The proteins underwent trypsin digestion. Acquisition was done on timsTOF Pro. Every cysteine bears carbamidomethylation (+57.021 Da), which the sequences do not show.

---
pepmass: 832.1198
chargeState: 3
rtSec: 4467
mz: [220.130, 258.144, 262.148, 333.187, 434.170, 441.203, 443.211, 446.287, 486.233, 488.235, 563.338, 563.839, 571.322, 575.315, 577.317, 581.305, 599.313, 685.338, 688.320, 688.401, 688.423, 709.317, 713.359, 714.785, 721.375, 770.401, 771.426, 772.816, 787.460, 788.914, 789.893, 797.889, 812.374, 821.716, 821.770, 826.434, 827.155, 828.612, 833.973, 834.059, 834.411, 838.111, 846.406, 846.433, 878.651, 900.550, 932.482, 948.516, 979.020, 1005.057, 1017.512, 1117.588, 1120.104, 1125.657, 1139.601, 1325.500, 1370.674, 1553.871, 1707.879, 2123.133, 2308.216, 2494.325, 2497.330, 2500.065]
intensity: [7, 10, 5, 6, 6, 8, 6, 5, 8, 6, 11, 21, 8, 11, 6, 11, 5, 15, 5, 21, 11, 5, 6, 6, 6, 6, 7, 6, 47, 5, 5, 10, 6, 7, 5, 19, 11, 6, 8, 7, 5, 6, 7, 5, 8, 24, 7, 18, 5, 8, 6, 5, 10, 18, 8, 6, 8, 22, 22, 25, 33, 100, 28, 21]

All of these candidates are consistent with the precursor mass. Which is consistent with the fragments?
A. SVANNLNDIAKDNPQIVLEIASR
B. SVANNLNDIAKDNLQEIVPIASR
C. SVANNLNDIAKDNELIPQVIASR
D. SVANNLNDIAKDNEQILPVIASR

It is A, SVANNLNDIAKDNPQIVLEIASR. Matched b and y ion counts: 21 for A, 15 for B, 15 for C and 15 for D.

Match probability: 90%
Interpreted peaks:
2494.325 → prec
787.460 → y7
2308.216 → y21
2123.133 → y19
900.550 → y8
1707.879 → b16
1553.871 → y14
688.401 → y6
826.434 → prec-NH3+++
948.516 → y17++
1125.657 → y10
685.338 → b13++
575.315 → y5
563.338 → y10++
581.305 → b6-H2O
258.144 → b3
797.889 → b15++
486.233 → b5
1005.057 → y18++
833.973 → y15++
571.322 → a6
333.187 → y3
713.359 → b7
599.313 → b6
262.148 → y2